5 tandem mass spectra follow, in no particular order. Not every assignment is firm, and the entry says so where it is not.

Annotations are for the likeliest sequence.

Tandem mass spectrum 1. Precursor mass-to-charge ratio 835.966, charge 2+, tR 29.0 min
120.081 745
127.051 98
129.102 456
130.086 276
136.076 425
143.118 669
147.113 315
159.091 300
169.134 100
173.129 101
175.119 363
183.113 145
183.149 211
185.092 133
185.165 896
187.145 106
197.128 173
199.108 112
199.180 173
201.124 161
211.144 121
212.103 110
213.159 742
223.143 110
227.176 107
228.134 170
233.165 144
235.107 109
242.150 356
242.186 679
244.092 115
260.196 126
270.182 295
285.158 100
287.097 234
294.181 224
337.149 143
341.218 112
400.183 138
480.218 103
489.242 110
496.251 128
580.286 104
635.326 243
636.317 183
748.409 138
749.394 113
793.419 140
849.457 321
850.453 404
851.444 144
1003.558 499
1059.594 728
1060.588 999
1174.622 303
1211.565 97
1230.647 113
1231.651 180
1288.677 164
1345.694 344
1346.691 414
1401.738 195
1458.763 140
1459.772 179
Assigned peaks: 175.12 -> y_1 +R, 489.24 -> y_3 +QE(cam), 636.32 -> y_4 +F, 749.39 -> y_5 +I, 850.45 -> y_6 +T, 1060.59 -> y_8 +PI, 1174.62 -> y_9 +N, 1231.65 -> y_10 +G, 1345.69 -> y_11 +N, 1458.76 -> y_12 +I, 213.16 -> b_2 +LV, 185.17 -> a_2, 285.16 -> internal ING, 120.08 -> F immonium, 1346.69 -> y_11 iso1, 1459.77 -> y_12 iso1
Peptide call: LVINGNPITIFQE(cam)R (75%); or anything else (25%)
Precursor neutral mass: 1669.917 Da

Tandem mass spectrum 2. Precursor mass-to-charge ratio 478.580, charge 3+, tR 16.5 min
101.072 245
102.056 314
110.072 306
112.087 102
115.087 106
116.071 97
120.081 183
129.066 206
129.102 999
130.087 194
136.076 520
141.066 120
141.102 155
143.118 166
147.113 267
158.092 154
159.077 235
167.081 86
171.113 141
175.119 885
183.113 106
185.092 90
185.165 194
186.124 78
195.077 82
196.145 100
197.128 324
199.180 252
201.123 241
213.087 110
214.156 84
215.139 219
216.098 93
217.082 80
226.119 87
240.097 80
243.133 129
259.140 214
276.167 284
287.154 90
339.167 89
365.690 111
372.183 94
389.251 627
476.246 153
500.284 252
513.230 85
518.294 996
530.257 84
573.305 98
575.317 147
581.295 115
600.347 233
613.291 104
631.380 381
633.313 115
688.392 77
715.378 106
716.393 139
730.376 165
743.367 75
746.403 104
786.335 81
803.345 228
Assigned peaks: 175.12 -> y_1 +R, 276.17 -> y_2 +T, 389.25 -> y_3 +I, 518.29 -> y_4 +E, 631.38 -> y_5 +I, 186.12 -> b_2 +KG, 530.26 -> b_5 +ESQ, 158.09 -> y_1-NH3, 259.14 -> y_2-NH3, 500.28 -> y_4-H2O, 513.23 -> b_5-NH3, 613.29 -> b_6-H2O, 101.07 -> Q immonium, 102.06 -> E immonium, 112.09 -> R-NH3 immonium
Peptide call: KGESQTD(cam)IEITR (55%); or (cam)-KGESQTDIEITR (10%); or KGE(cam)SQTDIEITR (5%); or anything else (30%)
Positional isomers that this scan does not fully resolve.
Precursor neutral mass: 1432.718 Da

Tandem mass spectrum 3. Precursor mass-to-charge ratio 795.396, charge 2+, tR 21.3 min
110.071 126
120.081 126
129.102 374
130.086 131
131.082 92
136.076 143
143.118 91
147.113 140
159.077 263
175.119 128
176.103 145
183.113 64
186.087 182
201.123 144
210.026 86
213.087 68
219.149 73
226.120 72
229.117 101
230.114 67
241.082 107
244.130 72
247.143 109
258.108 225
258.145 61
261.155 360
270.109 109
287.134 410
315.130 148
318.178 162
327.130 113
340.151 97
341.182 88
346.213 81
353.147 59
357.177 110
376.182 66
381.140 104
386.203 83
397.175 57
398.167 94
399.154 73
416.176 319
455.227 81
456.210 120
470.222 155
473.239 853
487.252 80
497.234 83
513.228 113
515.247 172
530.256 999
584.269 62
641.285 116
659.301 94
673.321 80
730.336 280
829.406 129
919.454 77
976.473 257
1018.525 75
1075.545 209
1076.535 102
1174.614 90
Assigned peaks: 147.11 -> y_1 +K, 261.16 -> y_2 +N, 376.18 -> y_3 +D, 473.24 -> y_4 +P, 659.30 -> y_5 +E(cam), 730.34 -> y_6 +A, 829.41 -> y_7 +V, 976.47 -> y_8 +F, 1075.55 -> y_9 +V, 1174.61 -> y_10 +V, 159.08 -> b_2 +TG, 287.13 -> b_3 +Q, 416.18 -> b_4 +E, 515.25 -> b_5 +V, 129.10 -> y_1-H2O, 130.09 -> y_1-NH3, 244.13 -> y_2-NH3, 455.23 -> y_4-H2O, 456.21 -> y_4-NH3, 641.29 -> y_5-H2O, 270.11 -> b_3-NH3, 398.17 -> b_4-H2O, 399.15 -> b_4-NH3, 497.23 -> b_5-H2O, 131.08 -> a_2, 487.25 -> a_5, 186.09 -> internal GQ, 201.12 -> internal EV-CO, 213.09 -> internal PD, 219.15 -> internal VF-CO, 229.12 -> internal EV, 230.11 -> internal QE-CO, 247.14 -> internal VF, 258.11 -> internal QE, 315.13 -> internal GQE, 327.13 -> internal PDN, 346.21 -> internal VVF, 357.18 -> internal QEV, 120.08 -> F immonium
Peptide call: TGQEVVFVAE(cam)PDNK (70%); or anything else (30%)
Precursor neutral mass: 1588.777 Da

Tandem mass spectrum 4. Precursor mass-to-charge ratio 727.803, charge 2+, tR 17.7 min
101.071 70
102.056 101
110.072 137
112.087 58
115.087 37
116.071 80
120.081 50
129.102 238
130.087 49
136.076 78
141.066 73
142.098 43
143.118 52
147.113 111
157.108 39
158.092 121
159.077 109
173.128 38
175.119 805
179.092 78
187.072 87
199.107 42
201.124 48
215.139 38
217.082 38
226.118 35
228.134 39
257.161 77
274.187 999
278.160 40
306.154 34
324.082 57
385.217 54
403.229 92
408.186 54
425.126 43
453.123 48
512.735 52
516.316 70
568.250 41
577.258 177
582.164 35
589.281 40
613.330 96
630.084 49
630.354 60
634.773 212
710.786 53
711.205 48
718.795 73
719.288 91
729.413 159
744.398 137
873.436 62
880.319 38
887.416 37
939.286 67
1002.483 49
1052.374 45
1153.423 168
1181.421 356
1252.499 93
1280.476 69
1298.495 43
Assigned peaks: 175.12 -> y_1 +R, 274.19 -> y_2 +V, 403.23 -> y_3 +E, 516.32 -> y_4 +L, 630.35 -> y_5 +N, 744.40 -> y_6 +N, 873.44 -> y_7 +E, 1002.48 -> y_8 +E, 634.77 -> y_10++ +D(na)E, 187.07 -> b_2 +GE, 324.08 -> b_3 +D(na), 453.12 -> b_4 +E, 582.16 -> b_5 +E, 711.21 -> b_6 +E, 939.29 -> b_8 +NN, 1052.37 -> b_9 +L, 1181.42 -> b_10 +E, 1280.48 -> b_11 +V, 157.11 -> y_1-H2O, 158.09 -> y_1-NH3, 257.16 -> y_2-NH3, 385.22 -> y_3-H2O, 613.33 -> y_5-NH3, 159.08 -> a_2, 425.13 -> a_4, 1153.42 -> a_10, 1252.50 -> a_11, 718.80 -> precursor-H2O++, 719.29 -> precursor-NH3++, 228.13 -> internal NL, 102.06 -> E immonium, 112.09 -> R-NH3 immonium
Peptide call: GEDEEENNLEVR with a sodium ion in place of a proton (+21.982 Da) (unlocalised) (90%)
Precursor neutral mass: 1453.591 Da

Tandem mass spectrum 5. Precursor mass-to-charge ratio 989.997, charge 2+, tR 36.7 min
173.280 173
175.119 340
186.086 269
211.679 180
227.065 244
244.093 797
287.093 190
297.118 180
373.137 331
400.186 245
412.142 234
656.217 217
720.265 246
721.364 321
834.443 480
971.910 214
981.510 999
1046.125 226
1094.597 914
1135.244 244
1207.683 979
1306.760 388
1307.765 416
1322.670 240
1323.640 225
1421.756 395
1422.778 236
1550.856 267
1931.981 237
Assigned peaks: 175.12 -> y_1 +R, 721.36 -> y_5, 834.44 -> y_6 +I, 981.51 -> y_7 +F, 1094.60 -> y_8 +L, 1207.68 -> y_9 +L, 1306.76 -> y_10 +V, 244.09 -> b_2 +DQ, 373.14 -> b_3 +E, 227.07 -> b_2-NH3, 412.14 -> b_4-H2O, 656.22 -> b_6-NH3, 186.09 -> internal GQ, 400.19 -> internal ID(cam)N, 1307.77 -> y_10 iso1
Peptide call: DQEGQDVLLFID(cam)NIFR (70%); or anything else (30%)
Precursor neutral mass: 1977.979 Da

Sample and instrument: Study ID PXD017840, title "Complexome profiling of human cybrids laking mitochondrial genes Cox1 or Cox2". The sample under study is from Homo sapiens. The digestion used trypsin. Mass spectrometer: Q Exactive. Fragmentation method: HCD.